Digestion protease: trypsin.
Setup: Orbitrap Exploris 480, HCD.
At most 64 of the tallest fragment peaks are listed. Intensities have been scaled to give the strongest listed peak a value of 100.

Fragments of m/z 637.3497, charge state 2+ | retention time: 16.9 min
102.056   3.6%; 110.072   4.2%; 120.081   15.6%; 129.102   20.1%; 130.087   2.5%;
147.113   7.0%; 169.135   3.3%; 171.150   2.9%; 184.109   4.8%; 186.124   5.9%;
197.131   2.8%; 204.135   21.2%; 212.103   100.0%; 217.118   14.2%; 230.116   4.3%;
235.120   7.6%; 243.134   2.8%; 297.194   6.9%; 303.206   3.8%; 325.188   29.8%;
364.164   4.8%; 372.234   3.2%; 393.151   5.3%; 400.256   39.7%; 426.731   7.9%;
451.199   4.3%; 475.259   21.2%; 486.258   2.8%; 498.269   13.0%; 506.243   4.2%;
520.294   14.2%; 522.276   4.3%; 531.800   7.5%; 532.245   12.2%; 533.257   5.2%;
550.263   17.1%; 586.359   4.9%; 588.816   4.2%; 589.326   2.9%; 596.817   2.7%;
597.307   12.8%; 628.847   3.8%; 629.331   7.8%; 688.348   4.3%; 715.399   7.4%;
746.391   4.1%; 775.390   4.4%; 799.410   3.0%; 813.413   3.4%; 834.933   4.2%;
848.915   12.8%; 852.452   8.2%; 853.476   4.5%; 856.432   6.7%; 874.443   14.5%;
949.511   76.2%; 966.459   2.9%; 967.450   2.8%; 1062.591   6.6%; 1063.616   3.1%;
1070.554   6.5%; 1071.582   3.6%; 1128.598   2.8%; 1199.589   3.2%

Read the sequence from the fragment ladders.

The precursor's neutral mass is 1272.685 Da, given m/z 637.3497 and charge 2+.

From a start of water plus a proton (19.018), the y ions read from the C-terminal end:
y1 147.113: +128.095 = K
y2 204.135: +57.022 = G
y3 303.206: +99.071 = V
y4 400.256: +97.050 = P
y6 586.359: +186.103 = a gap that could be S + V
y7 715.399: +129.040 = E
y8 852.452: +137.053 = H
y9 949.511: +97.059 = P
y10 1062.591: +113.080 = L/I
Spacing between the final y ion and MH+: 211.10 = a gap that could be N + P

b series, N-terminal end first, starting from the mass of a proton (1.007):
b2 212.103: +211.096 = a gap that could be N + P
b3 325.188: +113.085 = L/I
b 688.348: +363.160 = residues not identified by this step
b 874.443: +186.095 = a gap that could be W, or S + V
b 1070.554: +196.111 = a gap that could be P + V
Delta mass, final b ion to full peptide (MH+ minus water): 185.13 = a gap that could be G + K

Partial sequence: [211.096]LPHE[186.095]PVGK. Each L may be isoleucine.

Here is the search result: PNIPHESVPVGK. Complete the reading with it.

PN accounts for the 211.096 gap (calc. 211.096).
SV accounts for the 186.095 gap (calc. 186.100).
The peptide's calculated mass is 1272.683 Da.

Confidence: 99%
Matched peaks: 147.113 y1, 204.135 y2, 303.206 y3, 400.256 y4, 586.359 y6, 715.399 y7, 852.452 y8, 426.731 y8(2+), 949.511 y9, 475.259 y9(2+), 1062.591 y10, 531.800 y10(2+), 588.816 y11(2+), 212.103 b2, 325.188 b3, 688.348 b6, 874.443 b8, 486.258 b9(2+), 1070.554 b10, 129.102 y1-H2O, 130.087 y1-NH3, 186.124 y2-H2O, 856.432 b8-H2O, 184.109 a2, 297.194 a3, 169.135 int(VP-CO), 197.131 int(VP), 235.120 int(PH), 364.164 int(PHE), 550.263 int(PHESV), 102.056 imm. E, 110.072 imm. H